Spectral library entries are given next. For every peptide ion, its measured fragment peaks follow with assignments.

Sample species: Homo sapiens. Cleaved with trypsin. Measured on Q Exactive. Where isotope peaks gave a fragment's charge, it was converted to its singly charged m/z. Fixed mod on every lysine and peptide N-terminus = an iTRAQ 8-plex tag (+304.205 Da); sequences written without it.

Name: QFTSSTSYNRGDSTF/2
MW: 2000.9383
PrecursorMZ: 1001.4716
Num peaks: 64
110.072 4
141.093 4
141.103 4
143.100 6
143.110 4
145.101 9
145.110 4
147.108 7
159.092 3
159.104 3
161.111 3
163.112 6
175.119 7
181.112 3
191.106 3
201.183 20
203.184 7
219.194 16
221.194 5
305.211 8 cleaved tag
404.277 8
433.271 29 b1
451.317 6
552.343 4 a2
580.340 8 b2
663.367 2 b3-H2O
681.391 4 b3
750.410 2 b4-H2O
768.417 3 b4
796.351 3 y7
838.383 6
881.510 3
887.473 4
938.401 100
982.599 3
983.582 3
984.621 5
1003.413 4
1003.598 3
1043.525 3 b7
1046.451 2 y9
1094.505 3
1146.714 7
1165.550 3
1234.526 4 y11
1321.556 8 y12
1336.740 4
1422.619 6 y13
1423.602 5
1476.736 4 b10
1569.686 19 y14
1630.864 5
1648.789 24 b12
1680.707 4
1697.734 22
1735.810 2 b13
1755.009 3
1770.015 3
1836.870 5 b14
1854.870 8
1859.828 5
1983.918 26
2000.898 87
2293.363 3
Match probability: 0.99